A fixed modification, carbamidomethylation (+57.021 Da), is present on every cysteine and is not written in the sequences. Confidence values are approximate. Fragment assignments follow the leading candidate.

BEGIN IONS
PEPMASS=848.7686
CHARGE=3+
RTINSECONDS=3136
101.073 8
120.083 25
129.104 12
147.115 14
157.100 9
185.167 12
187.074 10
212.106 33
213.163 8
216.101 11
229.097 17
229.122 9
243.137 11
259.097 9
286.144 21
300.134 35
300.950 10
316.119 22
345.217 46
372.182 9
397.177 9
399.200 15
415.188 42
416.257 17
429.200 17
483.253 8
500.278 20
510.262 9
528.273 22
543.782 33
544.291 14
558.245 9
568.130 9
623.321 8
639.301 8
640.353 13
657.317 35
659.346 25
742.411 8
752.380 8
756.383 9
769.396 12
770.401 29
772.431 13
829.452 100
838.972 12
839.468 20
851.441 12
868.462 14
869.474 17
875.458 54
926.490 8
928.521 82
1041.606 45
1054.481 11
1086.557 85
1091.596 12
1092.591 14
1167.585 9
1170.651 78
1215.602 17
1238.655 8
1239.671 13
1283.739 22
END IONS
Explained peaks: 147.115 [y1]; 875.458 [y8]; 1086.557 [y10]; 543.782 [y10++]; 1215.602 [y11]; 229.097 [b2]; 300.134 [b3]; 399.200 [b4]; 640.353 [b6]; 769.396 [b7]; 868.462 [b8]; 129.104 [y1-H2O]; 756.383 [y14-H2O++]; 623.321 [b6-NH3]; 851.441 [b8-NH3]; 101.073 [Imm-Q]; 120.083 [Imm-F]
Candidate: NNAVQIEVFSQVEPNPSTNTVEK
Assignment confidence: 90%
Formula: C109H174N30O40
Monoisotopic mass: 2543.2504 Da
Mass error: +13.2 ppm
Matched intensity: 28%
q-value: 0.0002
Source protein: Aldehyde-alcohol dehydrogenase (adhE, A0AAW9JXB7)
Taxon: Carnobacterium maltaromaticum
Observed mass: 2543.284 Da
Residues the ladder does not order: Q5-I6, F9-V12, P14-N15, P16-E22
Probably mixed in: VGEEIEIVGINEAPTK, charge 2, m/z 849.46; its peaks: 157.100 [b2]; 286.144 [b3]; 345.217 [y3]; 415.188 [b4]; 416.257 [y4]; 528.273 [b5]; 657.317 [b6]; 659.346 [y6]; 770.401 [b7]; 772.431 [y7]; 829.452 [y8]; 869.474 [b8]; 926.490 [b9]; 928.521 [y9]; 1041.606 [y10]; 1170.651 [y11]; 1283.739 [y12]

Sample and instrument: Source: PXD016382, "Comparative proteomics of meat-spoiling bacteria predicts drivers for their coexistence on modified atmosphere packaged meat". Sample details: material: bacterial cells; medium: meat simulation medium; time: exponential growth phase. Digestion protease: trypsin. Fragmentation: HCD; instrument: Q Exactive HF-X.